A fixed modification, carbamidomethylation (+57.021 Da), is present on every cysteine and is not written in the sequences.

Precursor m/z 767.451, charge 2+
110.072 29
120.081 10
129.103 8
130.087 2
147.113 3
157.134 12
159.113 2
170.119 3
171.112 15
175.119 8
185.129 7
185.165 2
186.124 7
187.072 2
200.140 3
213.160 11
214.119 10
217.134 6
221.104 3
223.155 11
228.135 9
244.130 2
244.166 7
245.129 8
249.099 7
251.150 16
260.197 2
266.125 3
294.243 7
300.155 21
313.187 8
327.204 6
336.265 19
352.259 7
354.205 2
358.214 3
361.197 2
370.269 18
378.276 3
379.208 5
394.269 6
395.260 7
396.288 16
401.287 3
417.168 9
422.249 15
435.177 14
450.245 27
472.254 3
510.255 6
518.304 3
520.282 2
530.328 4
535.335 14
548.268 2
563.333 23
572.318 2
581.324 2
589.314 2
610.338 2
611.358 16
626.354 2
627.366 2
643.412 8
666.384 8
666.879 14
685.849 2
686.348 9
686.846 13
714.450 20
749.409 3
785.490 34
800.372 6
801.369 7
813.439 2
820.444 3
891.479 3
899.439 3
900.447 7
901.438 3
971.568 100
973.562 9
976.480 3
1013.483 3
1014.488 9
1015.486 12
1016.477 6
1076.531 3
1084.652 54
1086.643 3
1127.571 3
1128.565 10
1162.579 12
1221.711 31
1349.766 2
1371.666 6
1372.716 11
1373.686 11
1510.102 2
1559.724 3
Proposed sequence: AIQHLWAAIEIIR, 99%
Mods: none | Explained intensity: 52% | Source protein: Zinc finger MYND domain-containing protein 11 (ZMYND11, Q15326) | Species: Homo sapiens
Assignments: 175.119 [y1] | 401.287 [y3] | 530.328 [y4] | 643.412 [y5] | 714.450 [y6] | 785.490 [y7] | 971.568 [y8] | 1084.652 [y9] | 1221.711 [y10] | 611.358 [y10++] | 1349.766 [y11] | 185.129 [b2] | 313.187 [b3] | 450.245 [b4] | 563.333 [b5] | 749.409 [b6] | 820.444 [b7] | 891.479 [b8] | 666.384 [y11-H2O++] | 666.879 [y11-NH3++] | 157.134 [a2] | 422.249 [a4] | 535.335 [a5] | 223.155 [HL-CO internal] | 251.150 [HL internal] | 266.125 [QH internal] | 379.208 [IQH internal] | 110.072 [H immonium]

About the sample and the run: The sample analysed here came from Homo sapiens. Sample details: strain: U2OS; treatment: hydroxyurea; time: 24 h; extract: His10-SUMO-2 conjugate purification (denaturing). Proteins were subjected to digestion with trypsin. Tandem mass spectra were obtained by HCD.